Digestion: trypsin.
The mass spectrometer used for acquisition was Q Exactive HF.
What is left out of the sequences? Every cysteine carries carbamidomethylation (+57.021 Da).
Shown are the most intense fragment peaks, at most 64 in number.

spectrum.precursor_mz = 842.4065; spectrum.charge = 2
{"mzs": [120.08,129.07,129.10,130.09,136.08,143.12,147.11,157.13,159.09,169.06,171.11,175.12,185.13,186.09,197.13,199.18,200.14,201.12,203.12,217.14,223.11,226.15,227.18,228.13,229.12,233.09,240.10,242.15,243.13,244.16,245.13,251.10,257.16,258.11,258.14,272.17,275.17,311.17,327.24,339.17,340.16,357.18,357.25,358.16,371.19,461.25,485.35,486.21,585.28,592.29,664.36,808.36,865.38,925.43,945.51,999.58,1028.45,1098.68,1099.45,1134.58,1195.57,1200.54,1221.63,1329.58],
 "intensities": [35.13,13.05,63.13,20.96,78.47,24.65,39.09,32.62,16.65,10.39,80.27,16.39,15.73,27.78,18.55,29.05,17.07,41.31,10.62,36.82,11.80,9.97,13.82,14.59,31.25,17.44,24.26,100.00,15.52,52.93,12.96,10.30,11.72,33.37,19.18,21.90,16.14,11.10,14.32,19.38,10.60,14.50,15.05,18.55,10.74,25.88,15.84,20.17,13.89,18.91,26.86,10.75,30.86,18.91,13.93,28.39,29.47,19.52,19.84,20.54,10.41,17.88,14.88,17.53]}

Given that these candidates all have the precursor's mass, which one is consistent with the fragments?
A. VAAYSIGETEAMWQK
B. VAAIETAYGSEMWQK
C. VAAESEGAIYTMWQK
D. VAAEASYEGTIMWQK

(B)
The matched b and y ions number 6 for A, 11 for B, 7 for C and 7 for D.

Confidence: very high, 99%
Explained peaks:
  242.15 b3
  171.11 b2
  136.08 Y immonium
  129.10 y1-H2O
  147.11 y1
  865.38 y7
  1028.45 y8
  461.25 y3
  143.12 a2
  130.09 y1-NH3
  258.14 y2-NH3
  592.29 y4
  1200.54 y10
  1329.58 y11
  159.09 W immonium
  275.17 y2
  257.16 y2-H2O
  808.36 y6